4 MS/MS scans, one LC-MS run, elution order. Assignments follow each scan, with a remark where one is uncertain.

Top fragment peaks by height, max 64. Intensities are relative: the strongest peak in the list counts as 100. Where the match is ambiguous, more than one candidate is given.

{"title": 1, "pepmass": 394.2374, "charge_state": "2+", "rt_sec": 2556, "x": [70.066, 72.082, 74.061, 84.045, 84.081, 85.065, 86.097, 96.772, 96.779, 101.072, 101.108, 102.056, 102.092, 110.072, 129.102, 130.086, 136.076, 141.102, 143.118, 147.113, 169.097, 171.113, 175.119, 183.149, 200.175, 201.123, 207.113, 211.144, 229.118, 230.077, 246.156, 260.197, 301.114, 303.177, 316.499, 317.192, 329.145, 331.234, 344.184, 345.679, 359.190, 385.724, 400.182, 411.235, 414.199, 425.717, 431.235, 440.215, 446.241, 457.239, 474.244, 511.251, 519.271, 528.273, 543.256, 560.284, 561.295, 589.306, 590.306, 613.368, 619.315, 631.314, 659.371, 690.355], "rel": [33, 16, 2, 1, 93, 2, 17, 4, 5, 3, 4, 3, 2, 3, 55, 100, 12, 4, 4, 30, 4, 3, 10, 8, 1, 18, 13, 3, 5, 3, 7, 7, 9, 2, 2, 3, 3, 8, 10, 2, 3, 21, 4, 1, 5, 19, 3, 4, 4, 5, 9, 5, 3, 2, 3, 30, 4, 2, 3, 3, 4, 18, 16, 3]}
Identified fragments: nothing assigned
Top hit: no confident match

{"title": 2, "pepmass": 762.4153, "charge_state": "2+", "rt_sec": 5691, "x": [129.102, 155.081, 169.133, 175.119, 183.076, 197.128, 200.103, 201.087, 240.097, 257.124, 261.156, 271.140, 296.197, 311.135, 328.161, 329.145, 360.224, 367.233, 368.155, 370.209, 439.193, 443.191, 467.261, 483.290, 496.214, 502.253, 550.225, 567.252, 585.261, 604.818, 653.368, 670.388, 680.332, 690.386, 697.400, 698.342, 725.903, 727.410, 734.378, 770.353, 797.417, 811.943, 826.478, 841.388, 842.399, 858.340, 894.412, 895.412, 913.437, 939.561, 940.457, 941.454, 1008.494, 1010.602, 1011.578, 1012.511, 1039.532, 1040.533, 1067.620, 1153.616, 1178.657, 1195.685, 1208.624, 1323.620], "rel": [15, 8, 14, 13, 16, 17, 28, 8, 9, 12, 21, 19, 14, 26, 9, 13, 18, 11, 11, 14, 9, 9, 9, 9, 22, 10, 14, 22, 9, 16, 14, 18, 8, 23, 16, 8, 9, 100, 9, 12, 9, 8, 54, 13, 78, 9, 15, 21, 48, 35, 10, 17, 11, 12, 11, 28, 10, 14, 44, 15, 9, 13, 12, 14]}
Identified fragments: nothing assigned
Top hit: unidentified

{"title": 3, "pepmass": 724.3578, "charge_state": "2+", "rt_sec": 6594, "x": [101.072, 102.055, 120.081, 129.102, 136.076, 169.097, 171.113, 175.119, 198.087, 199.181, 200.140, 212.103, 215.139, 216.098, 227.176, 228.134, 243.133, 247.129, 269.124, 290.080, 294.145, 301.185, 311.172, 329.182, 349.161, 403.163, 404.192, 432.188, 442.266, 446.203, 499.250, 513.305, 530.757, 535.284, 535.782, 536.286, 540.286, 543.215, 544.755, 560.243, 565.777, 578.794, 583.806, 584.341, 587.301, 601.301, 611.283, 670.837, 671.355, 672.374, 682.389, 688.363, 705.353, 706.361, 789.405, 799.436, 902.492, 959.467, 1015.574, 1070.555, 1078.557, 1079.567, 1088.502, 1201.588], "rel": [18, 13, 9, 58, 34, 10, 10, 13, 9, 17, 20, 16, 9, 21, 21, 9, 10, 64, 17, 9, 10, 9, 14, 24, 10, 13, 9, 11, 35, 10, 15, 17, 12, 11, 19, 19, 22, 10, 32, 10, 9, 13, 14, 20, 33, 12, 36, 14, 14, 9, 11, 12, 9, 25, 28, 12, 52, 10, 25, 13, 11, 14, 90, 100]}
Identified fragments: 247.129: y2 +ID; 200.140: b2 +AK; 442.266: b4 +IE; 513.305: b5 +A; 584.341: b6 +A; 799.436: b9 +GGT; 959.467: b10 +C(cam); 1088.502: b11 +E; 544.755: b11^2+; 1201.588: b12 +I; 601.301: b12^2+; 198.087: GGT-H2O internal; 216.098: GGT internal; 403.163: C(cam)EI internal; 102.055: imm(E)
Top hit: AKIEAAGGTC(cam)EIID (confidence 0.90)
Modifications: carbamidomethylation on C10; Order not shown by the fragments: A1-K2, I3-E4, G7-T9, I13-D14

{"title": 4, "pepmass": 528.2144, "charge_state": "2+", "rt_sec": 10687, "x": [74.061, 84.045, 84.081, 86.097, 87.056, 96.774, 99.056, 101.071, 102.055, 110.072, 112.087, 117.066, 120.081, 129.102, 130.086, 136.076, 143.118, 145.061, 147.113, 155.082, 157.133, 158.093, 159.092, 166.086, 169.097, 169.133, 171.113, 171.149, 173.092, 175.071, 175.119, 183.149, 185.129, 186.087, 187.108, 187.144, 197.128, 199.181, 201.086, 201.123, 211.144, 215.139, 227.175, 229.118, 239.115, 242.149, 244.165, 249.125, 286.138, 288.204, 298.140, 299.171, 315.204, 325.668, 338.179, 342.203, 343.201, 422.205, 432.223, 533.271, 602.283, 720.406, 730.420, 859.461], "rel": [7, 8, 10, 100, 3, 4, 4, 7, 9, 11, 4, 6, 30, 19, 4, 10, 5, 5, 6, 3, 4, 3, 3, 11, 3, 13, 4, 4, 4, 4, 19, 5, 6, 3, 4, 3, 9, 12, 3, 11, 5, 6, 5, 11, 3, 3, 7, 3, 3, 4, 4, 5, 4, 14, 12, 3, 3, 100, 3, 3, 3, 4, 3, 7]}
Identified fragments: nothing assigned
Top hit: none found

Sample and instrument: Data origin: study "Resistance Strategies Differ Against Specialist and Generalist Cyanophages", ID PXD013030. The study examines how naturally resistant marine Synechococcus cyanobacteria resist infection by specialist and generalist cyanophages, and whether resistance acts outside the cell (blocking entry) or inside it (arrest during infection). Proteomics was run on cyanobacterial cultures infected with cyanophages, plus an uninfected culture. Conditions of this sample: organism: Synechococcus; treatment: cyanophage infection. Protein digestion was performed with trypsin. These are HCD spectra acquired on Q Exactive.